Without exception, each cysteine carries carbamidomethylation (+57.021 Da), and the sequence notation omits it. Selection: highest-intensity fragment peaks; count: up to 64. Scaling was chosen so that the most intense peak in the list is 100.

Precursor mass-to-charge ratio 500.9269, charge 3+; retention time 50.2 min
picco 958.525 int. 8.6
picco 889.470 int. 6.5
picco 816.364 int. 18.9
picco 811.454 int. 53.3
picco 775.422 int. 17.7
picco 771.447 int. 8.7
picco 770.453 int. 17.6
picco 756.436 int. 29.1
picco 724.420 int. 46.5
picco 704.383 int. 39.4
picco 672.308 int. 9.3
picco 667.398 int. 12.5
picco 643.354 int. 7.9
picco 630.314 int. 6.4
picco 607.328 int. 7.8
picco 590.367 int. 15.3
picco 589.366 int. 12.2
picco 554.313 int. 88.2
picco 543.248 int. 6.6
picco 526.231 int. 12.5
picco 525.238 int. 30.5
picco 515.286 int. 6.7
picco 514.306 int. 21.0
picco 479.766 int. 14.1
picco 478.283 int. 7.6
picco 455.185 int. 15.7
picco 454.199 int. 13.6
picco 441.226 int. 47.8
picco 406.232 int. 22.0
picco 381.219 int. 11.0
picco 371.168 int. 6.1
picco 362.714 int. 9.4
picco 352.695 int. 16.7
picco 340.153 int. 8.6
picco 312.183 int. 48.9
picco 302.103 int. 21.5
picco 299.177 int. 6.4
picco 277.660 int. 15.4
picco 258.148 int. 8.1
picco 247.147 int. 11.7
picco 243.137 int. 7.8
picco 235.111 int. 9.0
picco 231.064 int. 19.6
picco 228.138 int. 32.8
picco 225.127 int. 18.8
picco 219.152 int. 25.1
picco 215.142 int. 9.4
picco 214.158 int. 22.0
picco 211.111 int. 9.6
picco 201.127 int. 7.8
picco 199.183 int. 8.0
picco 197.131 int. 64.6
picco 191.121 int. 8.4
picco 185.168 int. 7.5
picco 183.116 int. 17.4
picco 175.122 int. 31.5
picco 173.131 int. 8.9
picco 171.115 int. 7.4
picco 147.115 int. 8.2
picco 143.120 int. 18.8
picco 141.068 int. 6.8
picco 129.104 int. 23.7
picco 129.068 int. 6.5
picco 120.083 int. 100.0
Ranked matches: {"QLDDAFSGIIEHR": "firm, 99%"}
Modifications: none
Molecular formula: C65H101N19O22
Precursor mass error: +14.6 ppm
Share of listed intensity explained: 61%
Bond coverage: 10 of 12
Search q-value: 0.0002
Source protein: 5-amino-6-ribitylamino-2,4(1H, 3H)-pyrimidinedione 5'-phosphate phosphatase (Promiscuous) (ribZC, A0A1D2KYN2)
Position in protein: 166-178
Species: Brochothrix thermosphacta
Order not shown by the fragments: Q1-L2
Identified fragments:
picco 958.525 int. 8.6 = y8
picco 889.470 int. 6.5 = ?
picco 816.364 int. 18.9 = b8-H2O
picco 811.454 int. 53.3 = y7
picco 775.422 int. 17.7 = ?
picco 771.447 int. 8.7 = ?
picco 770.453 int. 17.6 = ?
picco 756.436 int. 29.1 = ?
picco 724.420 int. 46.5 = y6
picco 704.383 int. 39.4 = ?
picco 672.308 int. 9.3 = b6-H2O
picco 667.398 int. 12.5 = y5
picco 643.354 int. 7.9 = ?
picco 630.314 int. 6.4 = y11^2
picco 607.328 int. 7.8 = ?
picco 590.367 int. 15.3 = ?
picco 589.366 int. 12.2 = ?
picco 554.313 int. 88.2 = y4
picco 543.248 int. 6.6 = b5
picco 526.231 int. 12.5 = ?
picco 525.238 int. 30.5 = b5-H2O
picco 515.286 int. 6.7 = y9^2
picco 514.306 int. 21.0 = ?
picco 479.766 int. 14.1 = y8^2
picco 478.283 int. 7.6 = ?
picco 455.185 int. 15.7 = b4-NH3
picco 454.199 int. 13.6 = b4-H2O
picco 441.226 int. 47.8 = y3
picco 406.232 int. 22.0 = y7^2
picco 381.219 int. 11.0 = ?
picco 371.168 int. 6.1 = ?
picco 362.714 int. 9.4 = y6^2
picco 352.695 int. 16.7 = ?
picco 340.153 int. 8.6 = b3-NH3
picco 312.183 int. 48.9 = y2
picco 302.103 int. 21.5 = int. DDA
picco 299.177 int. 6.4 = ?
picco 277.660 int. 15.4 = y4^2
picco 258.148 int. 8.1 = int. SGI
picco 247.147 int. 11.7 = ?
picco 243.137 int. 7.8 = int. IE
picco 235.111 int. 9.0 = int. FS
picco 231.064 int. 19.6 = int. DD
picco 228.138 int. 32.8 = ?
picco 225.127 int. 18.8 = b2-NH3
picco 219.152 int. 25.1 = ?
picco 215.142 int. 9.4 = int. IE-CO
picco 214.158 int. 22.0 = a2
picco 211.111 int. 9.6 = ?
picco 201.127 int. 7.8 = ?
picco 199.183 int. 8.0 = ?
picco 197.131 int. 64.6 = ?
picco 191.121 int. 8.4 = ?
picco 185.168 int. 7.5 = ?
picco 183.116 int. 17.4 = ?
picco 175.122 int. 31.5 = y1
picco 173.131 int. 8.9 = ?
picco 171.115 int. 7.4 = int. GI
picco 147.115 int. 8.2 = ?
picco 143.120 int. 18.8 = int. GI-CO
picco 141.068 int. 6.8 = ?
picco 129.104 int. 23.7 = ?
picco 129.068 int. 6.5 = ?
picco 120.083 int. 100.0 = Imm-F

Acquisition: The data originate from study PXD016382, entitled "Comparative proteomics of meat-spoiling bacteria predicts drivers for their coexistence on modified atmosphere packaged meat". Experimental condition: material: bacterial cells; medium: meat simulation medium; time: exponential growth phase. Proteins were proteolysed with trypsin. MS/MS on Q Exactive HF-X, fragmentation by HCD.